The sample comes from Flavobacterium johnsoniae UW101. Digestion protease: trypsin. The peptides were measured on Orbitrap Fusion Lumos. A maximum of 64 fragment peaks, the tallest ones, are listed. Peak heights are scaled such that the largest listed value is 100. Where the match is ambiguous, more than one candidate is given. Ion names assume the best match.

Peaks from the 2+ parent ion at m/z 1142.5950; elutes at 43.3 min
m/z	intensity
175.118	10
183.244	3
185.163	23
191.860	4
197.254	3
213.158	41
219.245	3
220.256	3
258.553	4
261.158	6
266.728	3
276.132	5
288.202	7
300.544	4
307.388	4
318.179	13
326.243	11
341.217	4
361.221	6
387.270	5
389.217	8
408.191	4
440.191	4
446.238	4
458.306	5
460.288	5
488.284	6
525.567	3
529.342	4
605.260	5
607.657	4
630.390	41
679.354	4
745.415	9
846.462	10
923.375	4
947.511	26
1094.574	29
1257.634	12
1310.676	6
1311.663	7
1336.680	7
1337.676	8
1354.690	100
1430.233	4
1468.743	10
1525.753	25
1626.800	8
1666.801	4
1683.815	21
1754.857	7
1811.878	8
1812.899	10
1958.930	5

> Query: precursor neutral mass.
(m/z − 1.00728) × 2 = 2283.175 Da.

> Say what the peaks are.
| m/z | ion |
|---|---|
| 175.118 | y1+ +R |
| 288.202 | y2+ +L |
| 387.270 | y3+ +V |
| 458.306 | y4+ +A |
| 529.342 | y5+ +A |
| 630.390 | y6+ +T |
| 745.415 | y7+ +D |
| 846.462 | y8+ +T |
| 947.511 | y9+ +T |
| 1094.574 | y10+ +F |
| 1257.634 | y11+ +Y |
| 1354.690 | y12+ +P |
| 1468.743 | y13+ +N |
| 1525.753 | y14+ +G |
| 1626.800 | y15+ +T |
| 1683.815 | y16+ +G |
| 1754.857 | y17+ +A |
| 1811.878 | y18+ +G |
| 1958.930 | y19+ +F |
| 213.158 | b2+ +IV |
| 326.243 | b3+ +I |
| 1337.676 | b13+ |
| 1336.680 | y12-H2O+ |
| 1666.801 | y16-NH3+ |
| 185.163 | a2+ |
| 261.158 | internal IF |
| 276.132 | internal FGA |
| 318.179 | internal IFG |
| 389.217 | internal IFGA |
| 408.191 | internal PYF |

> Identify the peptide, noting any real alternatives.
IVIFGAGTGNPYFTTDTAAVLR
Confidence in the match: 99%